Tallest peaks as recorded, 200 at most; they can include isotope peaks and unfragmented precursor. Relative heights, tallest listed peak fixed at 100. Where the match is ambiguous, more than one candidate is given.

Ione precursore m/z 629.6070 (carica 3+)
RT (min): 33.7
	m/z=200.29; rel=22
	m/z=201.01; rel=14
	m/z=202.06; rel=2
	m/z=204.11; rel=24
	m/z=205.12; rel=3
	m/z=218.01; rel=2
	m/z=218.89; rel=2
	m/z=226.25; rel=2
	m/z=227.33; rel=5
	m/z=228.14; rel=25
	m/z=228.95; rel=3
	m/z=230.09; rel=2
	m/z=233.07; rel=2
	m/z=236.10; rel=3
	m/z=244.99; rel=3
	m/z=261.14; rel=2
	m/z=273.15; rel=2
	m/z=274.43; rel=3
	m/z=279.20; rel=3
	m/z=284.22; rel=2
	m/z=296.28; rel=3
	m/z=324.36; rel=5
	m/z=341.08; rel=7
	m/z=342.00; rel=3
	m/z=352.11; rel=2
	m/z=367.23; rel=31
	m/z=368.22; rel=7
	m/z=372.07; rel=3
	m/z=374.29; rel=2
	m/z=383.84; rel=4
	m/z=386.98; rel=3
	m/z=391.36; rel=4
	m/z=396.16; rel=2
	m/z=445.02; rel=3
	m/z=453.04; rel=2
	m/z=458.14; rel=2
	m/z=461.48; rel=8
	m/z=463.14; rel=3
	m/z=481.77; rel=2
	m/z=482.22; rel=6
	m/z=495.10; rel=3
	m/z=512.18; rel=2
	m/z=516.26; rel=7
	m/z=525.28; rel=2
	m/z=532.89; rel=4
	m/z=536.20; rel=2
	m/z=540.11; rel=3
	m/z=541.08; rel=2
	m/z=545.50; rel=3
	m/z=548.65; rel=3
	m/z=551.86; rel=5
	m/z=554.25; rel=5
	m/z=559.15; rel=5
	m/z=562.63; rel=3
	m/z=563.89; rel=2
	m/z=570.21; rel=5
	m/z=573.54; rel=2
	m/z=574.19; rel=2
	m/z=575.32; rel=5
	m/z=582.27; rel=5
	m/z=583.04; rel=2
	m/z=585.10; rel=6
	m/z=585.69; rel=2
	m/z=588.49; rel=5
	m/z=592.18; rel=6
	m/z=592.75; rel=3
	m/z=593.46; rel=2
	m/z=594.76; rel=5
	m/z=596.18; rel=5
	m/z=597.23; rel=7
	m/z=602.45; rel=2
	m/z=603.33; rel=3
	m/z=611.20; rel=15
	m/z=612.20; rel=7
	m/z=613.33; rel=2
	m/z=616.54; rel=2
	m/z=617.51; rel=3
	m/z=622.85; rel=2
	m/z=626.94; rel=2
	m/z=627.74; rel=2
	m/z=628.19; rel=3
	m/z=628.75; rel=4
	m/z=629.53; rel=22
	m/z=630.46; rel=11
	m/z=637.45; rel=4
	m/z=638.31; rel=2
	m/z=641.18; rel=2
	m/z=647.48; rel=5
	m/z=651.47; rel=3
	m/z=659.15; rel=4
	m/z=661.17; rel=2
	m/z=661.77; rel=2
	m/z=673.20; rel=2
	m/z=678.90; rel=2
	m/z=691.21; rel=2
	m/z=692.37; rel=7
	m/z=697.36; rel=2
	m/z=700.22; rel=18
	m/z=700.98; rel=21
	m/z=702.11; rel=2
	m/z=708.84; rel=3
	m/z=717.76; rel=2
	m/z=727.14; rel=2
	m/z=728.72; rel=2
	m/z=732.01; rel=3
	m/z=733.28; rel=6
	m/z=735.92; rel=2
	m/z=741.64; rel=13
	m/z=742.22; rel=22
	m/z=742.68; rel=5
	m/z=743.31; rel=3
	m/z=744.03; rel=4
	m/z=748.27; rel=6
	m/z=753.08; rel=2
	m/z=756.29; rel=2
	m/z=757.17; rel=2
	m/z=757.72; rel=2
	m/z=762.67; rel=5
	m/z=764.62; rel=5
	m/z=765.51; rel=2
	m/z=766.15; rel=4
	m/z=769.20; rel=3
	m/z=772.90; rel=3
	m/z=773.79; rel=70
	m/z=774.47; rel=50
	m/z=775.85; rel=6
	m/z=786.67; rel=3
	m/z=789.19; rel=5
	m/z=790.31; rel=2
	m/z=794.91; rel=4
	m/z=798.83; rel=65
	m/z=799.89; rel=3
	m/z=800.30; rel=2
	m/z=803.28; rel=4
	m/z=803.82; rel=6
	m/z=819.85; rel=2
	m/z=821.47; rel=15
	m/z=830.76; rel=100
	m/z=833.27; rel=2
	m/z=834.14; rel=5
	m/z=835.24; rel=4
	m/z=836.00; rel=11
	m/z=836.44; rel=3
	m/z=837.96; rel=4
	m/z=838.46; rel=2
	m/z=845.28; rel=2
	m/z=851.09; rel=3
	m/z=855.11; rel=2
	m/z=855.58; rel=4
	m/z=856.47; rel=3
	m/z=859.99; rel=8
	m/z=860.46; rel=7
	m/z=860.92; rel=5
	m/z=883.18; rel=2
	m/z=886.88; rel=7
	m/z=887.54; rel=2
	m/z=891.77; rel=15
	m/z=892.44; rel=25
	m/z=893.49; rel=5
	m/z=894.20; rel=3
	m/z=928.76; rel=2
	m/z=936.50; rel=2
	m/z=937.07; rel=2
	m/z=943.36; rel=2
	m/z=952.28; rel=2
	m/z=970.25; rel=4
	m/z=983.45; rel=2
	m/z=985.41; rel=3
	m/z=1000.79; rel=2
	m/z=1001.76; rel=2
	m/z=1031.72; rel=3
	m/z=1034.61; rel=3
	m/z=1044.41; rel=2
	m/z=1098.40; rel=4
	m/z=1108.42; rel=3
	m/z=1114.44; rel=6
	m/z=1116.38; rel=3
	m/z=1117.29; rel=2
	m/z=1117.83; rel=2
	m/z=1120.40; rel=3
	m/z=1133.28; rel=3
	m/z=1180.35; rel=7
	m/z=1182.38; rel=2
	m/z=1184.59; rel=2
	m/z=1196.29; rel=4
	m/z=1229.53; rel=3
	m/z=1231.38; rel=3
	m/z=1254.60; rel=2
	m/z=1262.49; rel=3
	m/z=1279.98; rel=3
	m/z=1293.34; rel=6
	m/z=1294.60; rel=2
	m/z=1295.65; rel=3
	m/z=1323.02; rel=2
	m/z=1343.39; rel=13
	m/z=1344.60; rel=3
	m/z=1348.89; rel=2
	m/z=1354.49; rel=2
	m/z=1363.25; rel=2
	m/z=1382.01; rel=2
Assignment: NLIM[+15.9949]SEGRDEDEDYGK
Estimated confidence: 0.99
Modified residues: oxidation on M4 | Molecular formula: C76H119N21O33S | Calculated monoisotopic mass: 1885.8000 Da | Mass error: -0.4 ppm | Matched intensity: 27% | Bonds covered: 8 of 15 | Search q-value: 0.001 | Residues whose order the peaks leave open: N1-L2, E6-D11, G15-K16
Peaks accounted for: 204.11 = y2, 367.23 = y3, 482.22 = y4, 611.20 = y5, 700.22 = y12^2, 773.79 = y13^2, 830.76 = y14^2, 228.14 = b2, 575.32 = b5, 821.47 = y14-H2O^2, 368.22 = y3 13C, 612.20 = y5 13C

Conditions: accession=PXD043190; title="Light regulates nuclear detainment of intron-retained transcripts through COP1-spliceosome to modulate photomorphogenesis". The sample was prepared from Arabidopsis thaliana. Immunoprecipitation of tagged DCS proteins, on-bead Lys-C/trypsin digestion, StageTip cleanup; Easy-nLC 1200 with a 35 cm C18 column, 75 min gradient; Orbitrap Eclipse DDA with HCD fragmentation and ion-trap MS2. Experimental condition: genotype: DCS6 overexpression (YFP tag); treatment: immunoprecipitation bait DCS6 (YFP tag). Digest: trypsin. MS/MS fragmentation: HCD. Low-resolution MS/MS; allow 0.5 m/z on fragment masses.